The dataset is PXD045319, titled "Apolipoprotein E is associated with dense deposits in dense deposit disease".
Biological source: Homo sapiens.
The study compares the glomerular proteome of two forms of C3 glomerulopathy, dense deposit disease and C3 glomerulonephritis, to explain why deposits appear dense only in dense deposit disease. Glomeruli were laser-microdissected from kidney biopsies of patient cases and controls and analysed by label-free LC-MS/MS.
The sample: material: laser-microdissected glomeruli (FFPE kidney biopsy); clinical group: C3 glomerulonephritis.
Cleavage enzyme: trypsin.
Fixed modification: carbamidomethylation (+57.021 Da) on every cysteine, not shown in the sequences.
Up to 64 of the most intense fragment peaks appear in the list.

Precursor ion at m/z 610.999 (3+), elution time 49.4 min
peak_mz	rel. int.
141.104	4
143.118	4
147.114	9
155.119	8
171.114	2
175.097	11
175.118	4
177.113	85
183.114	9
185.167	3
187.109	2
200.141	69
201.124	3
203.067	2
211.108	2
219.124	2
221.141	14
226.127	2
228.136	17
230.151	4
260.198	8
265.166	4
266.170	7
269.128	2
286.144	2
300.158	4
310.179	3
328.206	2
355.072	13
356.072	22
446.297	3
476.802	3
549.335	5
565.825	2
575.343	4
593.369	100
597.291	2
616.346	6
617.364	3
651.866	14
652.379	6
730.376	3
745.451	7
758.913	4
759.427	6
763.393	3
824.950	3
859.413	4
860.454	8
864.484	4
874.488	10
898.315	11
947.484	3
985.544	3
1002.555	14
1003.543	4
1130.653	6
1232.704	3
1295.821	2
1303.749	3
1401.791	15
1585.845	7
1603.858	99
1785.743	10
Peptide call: NLSDVATKQEGLESVLK
Posterior probability: 99%
Modifications: none; Chemical formula: C78H135N21O29; Calculated monoisotopic mass: 1829.9735 Da; Precursor neutral mass: 1829.975 Da; Stretches of unproven order: N1-L2, G11-L12, S14-V15
Peak assignments:
- VA-CO internal, 143.118
- y_1, 147.114
- VA internal, 171.114
- LS-H2O internal, 183.114
- SV internal, 187.109
- a_2, 200.141
- LS internal, 201.124
- SD internal, 203.067
- b_2-NH3, 211.108
- b_2, 228.136
- TK internal, 230.151
- y_2, 260.198
- EGL internal, 300.158
- y_4, 446.297
- y_10^2+, 565.825
- y_5, 575.343
- y_11^2+, 616.346
- y_12^2+, 651.866
- y_7, 745.451
- y_14^2+, 758.913
- y_8, 874.488
- y_9, 1002.555
- y_10, 1130.653
- y_13, 1401.791
- y_15-H2O, 1585.845
- y_15, 1603.858